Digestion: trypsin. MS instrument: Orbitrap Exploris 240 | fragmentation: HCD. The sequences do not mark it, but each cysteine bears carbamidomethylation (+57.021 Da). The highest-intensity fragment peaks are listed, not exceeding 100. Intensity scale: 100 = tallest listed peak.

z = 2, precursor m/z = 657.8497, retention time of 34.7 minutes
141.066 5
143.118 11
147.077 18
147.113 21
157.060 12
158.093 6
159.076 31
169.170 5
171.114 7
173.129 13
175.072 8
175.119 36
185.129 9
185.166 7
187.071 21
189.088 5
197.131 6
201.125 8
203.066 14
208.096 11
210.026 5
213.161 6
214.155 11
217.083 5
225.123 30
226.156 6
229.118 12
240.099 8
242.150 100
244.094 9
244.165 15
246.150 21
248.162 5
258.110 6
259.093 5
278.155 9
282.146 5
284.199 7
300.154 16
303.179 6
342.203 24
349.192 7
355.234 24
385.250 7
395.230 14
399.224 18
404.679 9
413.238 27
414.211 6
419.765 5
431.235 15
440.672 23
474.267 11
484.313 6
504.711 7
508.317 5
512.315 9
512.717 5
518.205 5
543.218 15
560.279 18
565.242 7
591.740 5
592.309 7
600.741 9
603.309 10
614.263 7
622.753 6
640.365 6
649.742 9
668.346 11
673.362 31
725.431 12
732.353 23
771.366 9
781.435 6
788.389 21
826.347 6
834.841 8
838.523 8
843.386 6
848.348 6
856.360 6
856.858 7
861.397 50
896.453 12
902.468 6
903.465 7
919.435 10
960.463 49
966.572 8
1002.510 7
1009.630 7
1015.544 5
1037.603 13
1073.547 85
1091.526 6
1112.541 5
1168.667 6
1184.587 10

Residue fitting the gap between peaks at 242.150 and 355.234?
That is a gap of 113.084, so it matches leucine or isoleucine (L/I) (residue mass 113.084).

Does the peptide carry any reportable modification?
None to report.

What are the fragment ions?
{"214.155": "a2", "225.123": "b2-NH3", "242.150": "b2", "342.203": "int. LVE", "355.234": "b3", "474.267": "y4", "603.309": "y5", "732.353": "y6", "843.386": "y7-H2O", "861.397": "y7", "960.463": "y8", "1073.547": "y9", "1184.587": "y10-NH3"}

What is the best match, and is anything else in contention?
IQLVEEELDRA
Estimated confidence: almost certain

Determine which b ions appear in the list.
b2 and b3.

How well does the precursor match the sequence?
That is an error of +1.6 ppm, since the calculated m/z is 657.8486.